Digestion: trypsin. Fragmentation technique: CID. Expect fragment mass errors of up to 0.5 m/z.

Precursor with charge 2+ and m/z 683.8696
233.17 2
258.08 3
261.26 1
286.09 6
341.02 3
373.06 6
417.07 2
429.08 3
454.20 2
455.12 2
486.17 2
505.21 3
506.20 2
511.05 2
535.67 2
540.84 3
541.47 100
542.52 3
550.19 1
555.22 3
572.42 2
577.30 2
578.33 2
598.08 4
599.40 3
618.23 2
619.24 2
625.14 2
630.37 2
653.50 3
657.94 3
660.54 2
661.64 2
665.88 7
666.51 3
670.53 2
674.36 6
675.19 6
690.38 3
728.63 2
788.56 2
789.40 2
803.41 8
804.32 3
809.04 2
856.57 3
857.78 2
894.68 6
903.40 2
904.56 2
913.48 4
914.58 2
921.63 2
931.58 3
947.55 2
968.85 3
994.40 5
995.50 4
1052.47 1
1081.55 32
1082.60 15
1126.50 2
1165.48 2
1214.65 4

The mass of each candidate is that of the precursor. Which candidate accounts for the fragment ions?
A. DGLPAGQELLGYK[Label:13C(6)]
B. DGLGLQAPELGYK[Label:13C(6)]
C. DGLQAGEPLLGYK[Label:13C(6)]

A, which is DGLPAGQELLGYK[Label:13C(6)]. Matches among the b and y ions: 15 for A, 8 for B and 10 for C.

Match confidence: near certain, 99%
Peak assignments:
* 541.47 = y10++
* 1081.55 = y10
* 1082.60 = y10 iso1
* 373.06 = y3
* 286.09 = b3
* 994.40 = b10
* 913.48 = y8
* 1214.65 = b12
* 856.57 = y7
* 599.40 = y5
* 258.08 = a3
* 914.58 = y8 iso1
* 454.20 = b5
* 486.17 = y4